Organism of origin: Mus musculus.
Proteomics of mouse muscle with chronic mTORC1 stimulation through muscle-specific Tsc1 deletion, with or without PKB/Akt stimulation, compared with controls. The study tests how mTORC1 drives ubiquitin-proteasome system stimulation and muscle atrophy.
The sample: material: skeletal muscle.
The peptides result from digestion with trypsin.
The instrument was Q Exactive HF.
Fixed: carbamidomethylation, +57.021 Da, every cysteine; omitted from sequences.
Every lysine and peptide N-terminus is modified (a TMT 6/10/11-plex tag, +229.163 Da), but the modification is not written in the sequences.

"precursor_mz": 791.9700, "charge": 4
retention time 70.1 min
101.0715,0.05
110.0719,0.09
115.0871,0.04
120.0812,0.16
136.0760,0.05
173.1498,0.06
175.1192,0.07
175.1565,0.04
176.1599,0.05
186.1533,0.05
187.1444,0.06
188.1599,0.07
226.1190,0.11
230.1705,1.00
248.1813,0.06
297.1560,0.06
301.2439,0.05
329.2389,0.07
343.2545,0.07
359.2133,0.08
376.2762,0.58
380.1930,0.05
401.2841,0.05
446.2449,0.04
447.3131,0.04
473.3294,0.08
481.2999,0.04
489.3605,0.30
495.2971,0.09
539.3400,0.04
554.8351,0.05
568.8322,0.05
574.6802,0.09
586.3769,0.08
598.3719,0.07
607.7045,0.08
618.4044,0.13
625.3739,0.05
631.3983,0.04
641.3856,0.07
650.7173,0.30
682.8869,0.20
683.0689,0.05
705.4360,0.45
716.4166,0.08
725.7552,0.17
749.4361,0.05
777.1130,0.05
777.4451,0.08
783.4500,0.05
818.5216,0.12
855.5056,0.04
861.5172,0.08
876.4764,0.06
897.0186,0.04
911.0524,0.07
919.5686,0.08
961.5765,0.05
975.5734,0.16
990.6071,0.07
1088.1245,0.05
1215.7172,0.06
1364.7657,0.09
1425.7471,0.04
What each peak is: 101.0715 -> immonium Q; 120.0812 -> immonium F; 226.1190 -> internal-PQ; 230.1705 -> intact tag; 297.1560 -> internal-PQA; 359.2133 -> b1; 376.2762 -> y1; 489.3605 -> y2; 495.2971 -> b4++; 568.8322 -> b5++; 574.6802 -> b8+++; 586.3769 -> internal-LDK; 607.7045 -> b9+++; 618.4044 -> y3; 625.3739 -> b6++; 650.7173 -> b10+++; 682.8869 -> b7++; 683.0689 -> b11+++; 705.4360 -> y4; 725.7552 -> b12+++; 749.4361 -> b13+++; 818.5216 -> y5; 861.5172 -> b8++; 911.0524 -> b9++; 919.5686 -> y6; 975.5734 -> b10++; 990.6071 -> y7; 1088.1245 -> b12++; 1215.7172 -> y9; 1364.7657 -> b7
Putative peptide: EKLCFLDKVEPQATISEIK (0.99)
Modified residues: only the fixed ones; Chemical formula: C132[13C]16H246N28[15N]4O40S; Monoisotopic mass: 3163.8338 Da; Intensity explained: 72%; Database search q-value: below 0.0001; Protein: Very-long-chain enoyl-CoA reductase (Tecr, Q9CY27); Observed mass: 3163.851 Da